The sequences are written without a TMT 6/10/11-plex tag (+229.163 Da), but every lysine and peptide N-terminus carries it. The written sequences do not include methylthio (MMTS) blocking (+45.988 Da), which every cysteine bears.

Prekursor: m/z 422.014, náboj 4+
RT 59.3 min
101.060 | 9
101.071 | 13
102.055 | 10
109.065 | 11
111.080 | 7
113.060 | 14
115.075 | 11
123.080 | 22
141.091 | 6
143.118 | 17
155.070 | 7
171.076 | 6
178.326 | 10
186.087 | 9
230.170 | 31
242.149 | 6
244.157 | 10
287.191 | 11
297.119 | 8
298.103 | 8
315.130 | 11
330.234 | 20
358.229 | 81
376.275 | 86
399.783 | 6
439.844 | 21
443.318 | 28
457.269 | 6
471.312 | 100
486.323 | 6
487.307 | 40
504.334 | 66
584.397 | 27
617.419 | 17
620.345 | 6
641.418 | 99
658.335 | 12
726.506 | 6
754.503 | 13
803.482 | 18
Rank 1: GAILGIQGEIQK (0.99)
Chemical formula: C70[13C]8H135N17[15N]2O21; Explained intensity: 81%; Bonds covered: 10 of 11; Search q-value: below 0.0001; Protein: Alpha-actinin-3 (Actn3, O88990); Position in protein: 579-590; Organism: Mus musculus; Measured neutral mass: 1684.027 Da; Residues whose order the peaks leave open: G8-E9
Labelled peaks: Imm-Q (101.07), Imm-E (102.06), internal QG (186.09), cleaved tag (230.17), internal IQ (242.15), y2-17^2+ (244.16), b1 (287.19), internal QGE-18 (297.12), internal QGE (315.13), a2 (330.23), b2 (358.23), y1 (376.28), a3 (443.32), y6-18^2+ (457.27), b3 (471.31), y2-18 (486.32), y2-17 (487.31), y2 (504.33), b4 (584.40), y3 (617.42), b5 (641.42), a6 (726.51), b6 (754.50), y5 (803.48)

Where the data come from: The origin of the sample is Mus musculus. The protease used was trypsin. Analysis was carried out on Orbitrap Fusion Lumos.